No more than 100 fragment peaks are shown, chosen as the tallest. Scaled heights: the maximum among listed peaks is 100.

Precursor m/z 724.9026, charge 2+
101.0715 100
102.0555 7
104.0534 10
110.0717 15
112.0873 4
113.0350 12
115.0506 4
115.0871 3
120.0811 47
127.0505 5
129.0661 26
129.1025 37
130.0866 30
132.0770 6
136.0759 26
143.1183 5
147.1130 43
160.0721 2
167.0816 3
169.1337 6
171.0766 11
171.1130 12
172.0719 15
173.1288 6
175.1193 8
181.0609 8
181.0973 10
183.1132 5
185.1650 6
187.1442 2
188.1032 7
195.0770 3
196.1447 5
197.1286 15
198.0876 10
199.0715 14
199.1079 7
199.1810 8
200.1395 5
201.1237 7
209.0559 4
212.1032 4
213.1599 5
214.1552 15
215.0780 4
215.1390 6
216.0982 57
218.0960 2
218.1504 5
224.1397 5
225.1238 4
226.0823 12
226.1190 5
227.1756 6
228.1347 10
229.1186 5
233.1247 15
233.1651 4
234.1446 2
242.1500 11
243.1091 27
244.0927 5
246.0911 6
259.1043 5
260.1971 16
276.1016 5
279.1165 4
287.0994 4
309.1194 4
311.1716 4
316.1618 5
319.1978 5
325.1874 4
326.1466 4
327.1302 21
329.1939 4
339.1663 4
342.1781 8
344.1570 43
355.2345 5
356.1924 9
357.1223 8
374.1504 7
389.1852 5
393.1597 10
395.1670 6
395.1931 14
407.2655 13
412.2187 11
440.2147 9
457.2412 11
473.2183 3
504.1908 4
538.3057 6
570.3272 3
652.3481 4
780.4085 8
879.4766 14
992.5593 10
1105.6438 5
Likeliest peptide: TNQLLVQNMFIK
Chance of being right: 0.99
Formula: C65H109N17O18S; Theoretical neutral mass: 1447.7857 Da; Precursor error: +3.4 ppm; Intensity explained: 53%; Cleavages seen: 10 of 11; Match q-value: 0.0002; Neutral mass: 1447.791 Da
Identified fragments:
101.0715: Imm-Q
104.0534: Imm-M
120.0811: Imm-F
129.1025: y1-H2O
130.0866: y1-NH3
147.1130: y1
188.1032: a2
198.0876: b2-H2O
199.0715: b2-NH3
216.0982: b2
260.1971: y2
316.1618: a3
326.1466: b3-H2O
327.1302: b3-NH3
342.1781: int(VQN)
344.1570: b3
355.2345: int(QLL)
356.1924: int(NQL)
374.1504: int(QNM)
393.1597: int(NMF)
407.2655: y3
440.2147: b4-NH3
457.2412: b4
473.2183: int(VQNM)
538.3057: y4
570.3272: b5
652.3481: y5
780.4085: y6
879.4766: y7
992.5593: y8
1105.6438: y9

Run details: The material is from Vibrio anguillarum. Protease for the digest: trypsin. Data were collected with HCD fragmentation on Q Exactive.